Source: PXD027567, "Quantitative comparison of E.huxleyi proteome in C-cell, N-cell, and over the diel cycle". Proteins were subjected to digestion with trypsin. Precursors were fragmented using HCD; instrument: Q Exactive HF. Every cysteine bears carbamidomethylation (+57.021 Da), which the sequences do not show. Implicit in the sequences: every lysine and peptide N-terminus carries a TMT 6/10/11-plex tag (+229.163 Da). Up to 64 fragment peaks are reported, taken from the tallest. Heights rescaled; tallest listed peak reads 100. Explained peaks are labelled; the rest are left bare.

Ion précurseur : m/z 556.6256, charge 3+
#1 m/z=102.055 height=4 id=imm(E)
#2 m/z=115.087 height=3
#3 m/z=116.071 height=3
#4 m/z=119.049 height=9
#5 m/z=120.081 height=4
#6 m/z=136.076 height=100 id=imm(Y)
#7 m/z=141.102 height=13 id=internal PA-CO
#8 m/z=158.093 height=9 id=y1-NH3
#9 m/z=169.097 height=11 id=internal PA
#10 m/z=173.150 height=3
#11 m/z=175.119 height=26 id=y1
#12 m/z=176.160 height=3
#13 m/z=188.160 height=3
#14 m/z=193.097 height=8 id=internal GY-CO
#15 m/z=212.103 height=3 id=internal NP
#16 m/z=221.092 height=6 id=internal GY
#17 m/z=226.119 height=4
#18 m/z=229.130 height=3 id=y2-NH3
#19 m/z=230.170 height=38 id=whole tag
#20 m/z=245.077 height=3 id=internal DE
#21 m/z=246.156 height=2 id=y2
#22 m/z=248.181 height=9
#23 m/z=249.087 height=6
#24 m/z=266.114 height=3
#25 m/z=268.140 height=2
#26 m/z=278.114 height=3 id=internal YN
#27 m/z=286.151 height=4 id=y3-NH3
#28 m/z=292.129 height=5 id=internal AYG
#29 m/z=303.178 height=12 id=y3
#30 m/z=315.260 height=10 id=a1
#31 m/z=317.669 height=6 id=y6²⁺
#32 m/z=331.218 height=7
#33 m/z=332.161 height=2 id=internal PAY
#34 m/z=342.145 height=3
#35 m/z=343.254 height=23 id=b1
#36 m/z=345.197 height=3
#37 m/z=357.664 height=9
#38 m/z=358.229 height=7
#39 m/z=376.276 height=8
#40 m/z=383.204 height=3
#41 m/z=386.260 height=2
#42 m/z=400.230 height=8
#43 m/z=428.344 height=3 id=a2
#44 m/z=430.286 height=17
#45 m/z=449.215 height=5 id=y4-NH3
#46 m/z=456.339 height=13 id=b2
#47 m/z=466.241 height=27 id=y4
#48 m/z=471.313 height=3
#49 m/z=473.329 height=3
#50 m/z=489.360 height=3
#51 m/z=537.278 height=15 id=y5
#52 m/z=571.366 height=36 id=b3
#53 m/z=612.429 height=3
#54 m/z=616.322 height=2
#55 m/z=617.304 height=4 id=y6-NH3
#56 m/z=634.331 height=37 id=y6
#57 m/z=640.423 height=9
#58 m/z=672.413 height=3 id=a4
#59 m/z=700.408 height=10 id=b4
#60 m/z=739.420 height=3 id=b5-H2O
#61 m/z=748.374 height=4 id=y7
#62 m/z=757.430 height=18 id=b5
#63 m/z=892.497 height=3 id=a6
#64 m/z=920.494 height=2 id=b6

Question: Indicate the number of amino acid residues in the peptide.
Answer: Length: 13 residues.

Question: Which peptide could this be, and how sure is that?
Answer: LIDEGYNPAYGAR
Probability: 0.99
Other candidates: n/a

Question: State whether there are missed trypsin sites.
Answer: Zero missed sites.

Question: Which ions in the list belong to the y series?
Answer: y1, y2, y3, y4, y5, y6 and y7.

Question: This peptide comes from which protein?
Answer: Clp protease ATP binding subunit (clpC, Q4G3D0), residues 755 to 767.

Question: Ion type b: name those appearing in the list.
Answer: b1, b2, b3, b4, b5 and b6.